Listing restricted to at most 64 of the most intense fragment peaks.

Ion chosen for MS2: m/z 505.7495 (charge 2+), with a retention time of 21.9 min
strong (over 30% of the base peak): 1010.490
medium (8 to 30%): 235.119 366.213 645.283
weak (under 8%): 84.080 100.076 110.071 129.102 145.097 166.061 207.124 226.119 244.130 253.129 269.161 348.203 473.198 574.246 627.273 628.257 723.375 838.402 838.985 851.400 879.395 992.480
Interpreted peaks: 269.161 y2, 366.213 y3, 723.375 y6, 838.402 y7, 645.283 b6, 879.395 b8, 348.203 y3-H2O, 627.273 b6-H2O, 628.257 b6-NH3, 145.097 a2, 851.400 a8, 1010.490 prec, 473.198 int(DKND), 84.080 imm. K-NH3, 110.071 imm. H
Peptide call: ATDKNDPHL
Posterior probability: 0.99
Molecular formula: C42H67N13O16
Theoretical neutral mass: 1009.4829 Da
Taxon: Homo sapiens
Precursor neutral mass: 1009.484 Da

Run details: The sample material stems from Homo sapiens. Conditions of this sample: run type: fraction series; strain: SK-N-MC expressing HLA-A*02:01; material: cells; health: Ewing sarcoma; treatment: untreated; extract: HLA class I peptides (bb7.2 immunoprecipitation); fraction: 10. The spectra come from peptides that were not subjected to protease digestion. Instrument | Orbitrap Fusion.